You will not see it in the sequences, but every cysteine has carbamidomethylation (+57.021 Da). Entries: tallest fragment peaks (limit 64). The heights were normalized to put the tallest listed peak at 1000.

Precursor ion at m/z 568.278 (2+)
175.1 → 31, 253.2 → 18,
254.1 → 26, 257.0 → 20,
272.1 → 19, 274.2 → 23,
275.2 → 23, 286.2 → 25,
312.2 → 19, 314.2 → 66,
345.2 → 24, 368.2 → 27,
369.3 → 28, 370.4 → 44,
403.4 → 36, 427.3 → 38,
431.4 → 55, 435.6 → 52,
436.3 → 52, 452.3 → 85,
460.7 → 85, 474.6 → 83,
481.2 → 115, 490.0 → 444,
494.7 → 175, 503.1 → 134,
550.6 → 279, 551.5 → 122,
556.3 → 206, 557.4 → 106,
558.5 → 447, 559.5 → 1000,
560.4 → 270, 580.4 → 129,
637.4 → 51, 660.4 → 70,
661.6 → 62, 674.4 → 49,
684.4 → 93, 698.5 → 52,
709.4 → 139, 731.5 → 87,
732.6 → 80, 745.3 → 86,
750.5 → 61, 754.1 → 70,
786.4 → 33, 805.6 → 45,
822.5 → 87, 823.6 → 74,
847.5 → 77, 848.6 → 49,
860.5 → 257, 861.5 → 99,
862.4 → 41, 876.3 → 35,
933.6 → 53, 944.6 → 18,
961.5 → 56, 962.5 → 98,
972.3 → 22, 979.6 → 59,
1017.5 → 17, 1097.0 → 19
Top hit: (fo)-ERIEQYNR (65%)
Precursor neutral mass: 1134.541 Da
Annotation: y1 at 175.1; a2 at 286.2; b2 at 314.2; b3 at 427.3; y3 at 452.3; y7^2 at 490.0; b4 at 556.3; parent-H2O^2 at 559.5; y4 at 580.4; b5 at 684.4; y5 at 709.4; y6 at 822.5; b6 at 847.5; b6 M+1 at 848.6; a7 at 933.6

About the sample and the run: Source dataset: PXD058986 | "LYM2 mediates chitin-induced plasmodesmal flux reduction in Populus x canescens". Sample origin: Populus tremula x Populus alba. The digest was prepared with trypsin. The data come from LTQ Orbitrap Velos. Fragment masses are of low resolution, good to about 0.5 m/z.